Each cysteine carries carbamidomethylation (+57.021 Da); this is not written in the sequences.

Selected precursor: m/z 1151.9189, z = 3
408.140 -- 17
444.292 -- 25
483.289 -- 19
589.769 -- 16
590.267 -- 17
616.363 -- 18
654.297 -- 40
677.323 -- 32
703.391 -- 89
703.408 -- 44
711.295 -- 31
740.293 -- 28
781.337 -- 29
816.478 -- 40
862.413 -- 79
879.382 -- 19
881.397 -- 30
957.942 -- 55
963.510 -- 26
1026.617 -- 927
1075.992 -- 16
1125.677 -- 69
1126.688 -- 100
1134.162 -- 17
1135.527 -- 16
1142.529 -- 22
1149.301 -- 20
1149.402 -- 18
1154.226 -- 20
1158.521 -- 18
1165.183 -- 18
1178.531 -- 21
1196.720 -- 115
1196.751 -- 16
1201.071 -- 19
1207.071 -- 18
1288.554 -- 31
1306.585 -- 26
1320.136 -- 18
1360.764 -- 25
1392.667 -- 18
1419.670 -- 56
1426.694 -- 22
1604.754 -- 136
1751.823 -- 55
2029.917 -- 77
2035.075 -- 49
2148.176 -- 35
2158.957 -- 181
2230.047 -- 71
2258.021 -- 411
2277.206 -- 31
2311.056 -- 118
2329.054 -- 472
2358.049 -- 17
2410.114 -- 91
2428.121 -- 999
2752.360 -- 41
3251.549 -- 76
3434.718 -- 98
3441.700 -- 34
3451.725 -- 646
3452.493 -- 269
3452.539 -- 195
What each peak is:
- 616.36: y5
- 703.39: y6 +S
- 816.48: y7 +L
- 1026.62: y9 +PL
- 1125.68: y10 +V
- 1196.72: y11 +A
- 2035.08: y18
- 2148.18: y19 +L
- 677.32: b5
- 879.38: b7 +SD
- 1178.53: b10 +ADL
- 589.77: b10²⁺
- 1306.59: b11 +Q
- 1419.67: b12 +L
- 1604.75: b14 +QG
- 1751.82: b15 +F
- 957.94: b16²⁺ +Y
- 2029.92: b17 +D
- 2158.96: b18 +E
- 2258.02: b19 +V
- 2329.05: b20 +A
- 2428.12: b21 +V
- 2311.06: b20-H2O
- 2410.11: b21-H2O
- 408.14: YED internal
- 483.29: LQLQ internal
- 590.27: b10²⁺ 13C
Best match: RIYEDSDADLQLQGFYDEVAVPLLSDIQLK
ID confidence: 99%
Calculated monoisotopic mass: 3452.7351 Da
Explained intensity: 65%
Backbone bonds with an ion: 16 of 29
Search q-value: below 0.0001

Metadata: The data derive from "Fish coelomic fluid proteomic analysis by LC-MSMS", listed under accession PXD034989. The proteins were cleaved with trypsin. Run on timsTOF Pro.